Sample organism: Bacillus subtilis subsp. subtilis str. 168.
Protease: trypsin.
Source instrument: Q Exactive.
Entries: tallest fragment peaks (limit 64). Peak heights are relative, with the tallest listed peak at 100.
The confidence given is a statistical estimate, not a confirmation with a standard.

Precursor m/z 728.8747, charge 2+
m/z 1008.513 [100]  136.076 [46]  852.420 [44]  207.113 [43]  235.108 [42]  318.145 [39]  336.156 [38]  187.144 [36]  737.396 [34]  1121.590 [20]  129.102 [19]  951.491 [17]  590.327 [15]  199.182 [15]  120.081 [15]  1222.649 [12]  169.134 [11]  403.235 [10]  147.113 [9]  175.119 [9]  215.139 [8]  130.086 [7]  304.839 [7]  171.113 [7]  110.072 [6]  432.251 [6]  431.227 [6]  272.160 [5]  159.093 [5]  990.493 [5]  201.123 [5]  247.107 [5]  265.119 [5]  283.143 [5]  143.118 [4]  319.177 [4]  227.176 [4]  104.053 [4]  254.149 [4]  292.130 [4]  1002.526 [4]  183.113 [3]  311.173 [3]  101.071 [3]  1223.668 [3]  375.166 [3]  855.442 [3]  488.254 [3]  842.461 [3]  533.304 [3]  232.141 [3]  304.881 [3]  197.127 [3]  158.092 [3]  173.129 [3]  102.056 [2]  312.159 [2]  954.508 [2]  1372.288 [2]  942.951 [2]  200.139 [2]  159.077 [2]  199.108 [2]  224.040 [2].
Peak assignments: 175.119 (y1 +R); 232.141 (y2 +G); 319.177 (y3 +S); 533.304 (y5 +TL); 590.327 (y6 +G); 737.396 (y7 +F); 852.420 (y8 +D); 951.491 (y9 +V); 1008.513 (y10 +G); 1121.590 (y11 +I); 1222.649 (y12 +T); 235.108 (b2 +AY); 336.156 (b3 +T); 158.092 (y1-NH3); 990.493 (y10-H2O); 318.145 (b3-H2O); 431.227 (b4-H2O); 488.254 (b5-H2O); 207.113 (a2); 143.118 (IG-CO internal); 159.077 (GT internal); 171.113 (IG internal); 173.129 (LS-CO internal); 183.113 (LS-H2O internal); 187.144 (TI-CO internal); 197.127 (TI-H2O internal); 201.123 (LS internal); 215.139 (TI internal); 247.107 (YT-H2O internal); 254.149 (TIG-H2O internal); 265.119 (YT internal); 272.160 (TIG internal); 120.081 (immonium F); 136.076 (immonium Y)
Proposed peptides:
  AYTIGVDFGTLSGR, 99%
Monoisotopic mass: 1455.7358 Da
Mass error: -0.6 ppm
Intensity explained: 79%
Protein: Ribulokinase (araB, P94524)
Organism: Bacillus subtilis